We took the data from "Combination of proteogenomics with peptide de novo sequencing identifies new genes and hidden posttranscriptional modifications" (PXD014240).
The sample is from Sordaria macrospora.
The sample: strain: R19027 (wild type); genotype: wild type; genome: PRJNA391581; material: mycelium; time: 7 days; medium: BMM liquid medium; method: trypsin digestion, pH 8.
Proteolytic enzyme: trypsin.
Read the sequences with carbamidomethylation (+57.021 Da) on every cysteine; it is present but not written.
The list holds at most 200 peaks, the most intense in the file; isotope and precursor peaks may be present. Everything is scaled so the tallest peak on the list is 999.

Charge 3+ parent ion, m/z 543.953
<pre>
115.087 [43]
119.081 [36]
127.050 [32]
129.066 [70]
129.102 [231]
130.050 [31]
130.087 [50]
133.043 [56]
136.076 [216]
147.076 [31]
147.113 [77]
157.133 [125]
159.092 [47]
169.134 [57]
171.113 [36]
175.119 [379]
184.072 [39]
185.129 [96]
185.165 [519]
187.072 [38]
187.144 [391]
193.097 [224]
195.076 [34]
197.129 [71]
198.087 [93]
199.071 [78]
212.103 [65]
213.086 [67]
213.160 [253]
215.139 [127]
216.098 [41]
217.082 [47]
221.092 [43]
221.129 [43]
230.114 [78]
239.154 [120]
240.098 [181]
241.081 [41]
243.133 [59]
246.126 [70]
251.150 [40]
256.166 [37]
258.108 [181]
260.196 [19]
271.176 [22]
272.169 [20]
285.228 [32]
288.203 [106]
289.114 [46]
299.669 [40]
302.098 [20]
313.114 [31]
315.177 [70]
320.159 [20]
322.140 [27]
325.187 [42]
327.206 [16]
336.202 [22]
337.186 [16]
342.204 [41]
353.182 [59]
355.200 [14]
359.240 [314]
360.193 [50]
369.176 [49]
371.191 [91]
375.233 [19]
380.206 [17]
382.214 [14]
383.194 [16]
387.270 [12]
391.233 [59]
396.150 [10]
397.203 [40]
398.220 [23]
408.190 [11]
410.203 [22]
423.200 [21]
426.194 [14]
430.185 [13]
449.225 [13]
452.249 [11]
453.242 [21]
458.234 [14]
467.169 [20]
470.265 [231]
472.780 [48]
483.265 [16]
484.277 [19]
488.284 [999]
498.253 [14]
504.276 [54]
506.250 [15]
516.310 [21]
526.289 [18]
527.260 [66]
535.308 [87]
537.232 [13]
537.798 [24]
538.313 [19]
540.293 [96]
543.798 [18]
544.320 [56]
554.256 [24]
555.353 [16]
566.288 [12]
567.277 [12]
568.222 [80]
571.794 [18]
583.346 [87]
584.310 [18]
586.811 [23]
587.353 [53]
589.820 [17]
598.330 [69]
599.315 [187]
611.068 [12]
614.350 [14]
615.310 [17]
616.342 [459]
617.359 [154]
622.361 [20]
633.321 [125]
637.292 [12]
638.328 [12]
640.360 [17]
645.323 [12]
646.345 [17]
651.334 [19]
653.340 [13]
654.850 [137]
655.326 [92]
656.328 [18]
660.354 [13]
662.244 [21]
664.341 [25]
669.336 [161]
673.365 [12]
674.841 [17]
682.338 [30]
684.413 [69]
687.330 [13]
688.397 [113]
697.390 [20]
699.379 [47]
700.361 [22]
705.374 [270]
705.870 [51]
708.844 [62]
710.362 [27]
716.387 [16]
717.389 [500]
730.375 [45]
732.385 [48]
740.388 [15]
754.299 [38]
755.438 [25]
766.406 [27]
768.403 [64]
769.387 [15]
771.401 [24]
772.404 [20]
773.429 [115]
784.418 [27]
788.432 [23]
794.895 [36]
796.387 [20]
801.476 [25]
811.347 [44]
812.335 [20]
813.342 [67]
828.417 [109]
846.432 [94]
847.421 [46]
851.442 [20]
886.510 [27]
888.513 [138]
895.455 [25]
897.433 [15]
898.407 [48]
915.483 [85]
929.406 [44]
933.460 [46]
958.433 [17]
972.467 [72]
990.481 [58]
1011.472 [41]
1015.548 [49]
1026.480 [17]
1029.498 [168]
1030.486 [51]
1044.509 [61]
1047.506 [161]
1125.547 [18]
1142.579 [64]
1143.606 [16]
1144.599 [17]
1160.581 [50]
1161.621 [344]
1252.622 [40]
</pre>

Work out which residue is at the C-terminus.
Arginine, symbol R.

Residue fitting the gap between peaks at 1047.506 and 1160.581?
The residue matching the gap of 113.075 is leucine or isoleucine (L/I), residue mass 113.084.

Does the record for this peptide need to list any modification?
No modifications to list.

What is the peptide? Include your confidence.
1. VIEQLGGSETQEAIR (0.99)

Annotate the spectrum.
[(157.133, "internal AI-CO"), (171.113, "internal LG"), (175.119, "y1"), (185.129, "internal AI"), (185.165, "a2"), (199.071, "internal SE-H2O"), (212.103, "internal TQ-H2O"), (213.160, "b2"), (215.139, "internal IE-CO"), (217.082, "internal SE"), (230.114, "internal TQ"), (240.098, "internal EQ-H2O"), (243.133, "internal IE"), (258.108, "internal EQ"), (271.176, "y2-NH3"), (288.203, "y2"), (299.669, "y5-H2O++"), (342.204, "b3"), (353.182, "internal IEQ-H2O"), (359.240, "y3"), (371.191, "internal IEQ"), (452.249, "b4-H2O"), (458.234, "y8-H2O++"), (470.265, "b4"), (484.277, "internal IEQL"), (488.284, "y4"), (555.353, "a5"), (571.794, "y11-H2O++"), (583.346, "b5"), (598.330, "y5-H2O"), (599.315, "y5-NH3"), (616.342, "y5"), (622.361, "b6-H2O"), (640.360, "b6"), (697.390, "b7"), (699.379, "y6-H2O"), (700.361, "y6-NH3"), (717.389, "y6"), (766.406, "b8-H2O"), (784.418, "b8"), (828.417, "y7-H2O"), (846.432, "y7"), (895.455, "b9-H2O"), (933.460, "y8"), (972.467, "y9-H2O"), (990.481, "y9"), (1029.498, "y10-H2O"), (1030.486, "y10-NH3"), (1047.506, "y10"), (1125.547, "b11-NH3"), (1142.579, "b11"), (1160.581, "y11")]

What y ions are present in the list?
y1, y2, y3, y4, y5, y6, y7, y8, y9, y10 and y11.

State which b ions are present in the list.
b2, b3, b4, b5, b6, b7, b8 and b11.